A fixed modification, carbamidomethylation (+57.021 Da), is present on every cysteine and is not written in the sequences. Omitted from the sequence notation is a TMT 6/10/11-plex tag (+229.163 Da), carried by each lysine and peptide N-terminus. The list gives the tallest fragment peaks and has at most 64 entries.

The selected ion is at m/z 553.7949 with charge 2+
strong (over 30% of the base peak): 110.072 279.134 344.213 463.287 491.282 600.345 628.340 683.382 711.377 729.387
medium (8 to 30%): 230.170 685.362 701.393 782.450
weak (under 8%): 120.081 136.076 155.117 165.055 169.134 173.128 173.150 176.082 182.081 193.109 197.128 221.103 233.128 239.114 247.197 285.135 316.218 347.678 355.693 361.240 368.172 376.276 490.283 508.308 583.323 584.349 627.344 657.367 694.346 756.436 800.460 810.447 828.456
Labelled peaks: 182.081 -> y1 | 279.134 -> y2 | 344.213 -> b1 | 491.282 -> b2 | 628.340 -> b3 | 729.387 -> b4 | 828.456 -> b5 | 711.377 -> b4-18 | 810.447 -> b5-18 | 316.218 -> a1 | 463.287 -> a2 | 600.345 -> a3 | 701.393 -> a4 | 800.460 -> a5 | 169.134 -> VP-28 internal | 197.128 -> VP internal | 221.103 -> HT-18 internal | 239.114 -> HT internal | 285.135 -> FH internal | 110.072 -> Imm-H | 120.081 -> Imm-F | 136.076 -> Imm-Y | 230.170 -> tag ion
Candidate peptides:
1. NFHTVPY - high, 98%
Modifications: only the fixed ones
Elemental formula: C50[13C]4H76N11[15N]O13
Matched intensity: 85%
From protein: Liver carboxylesterase 1 (CES1, P23141)
Residues: 340-346
Neutral mass: 1105.575 Da
Residues the ladder does not order: none

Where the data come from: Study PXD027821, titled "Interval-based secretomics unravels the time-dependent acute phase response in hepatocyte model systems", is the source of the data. The biological source of the sample is Homo sapiens. Enzyme used for proteolysis: trypsin. The instrument used was Q Exactive.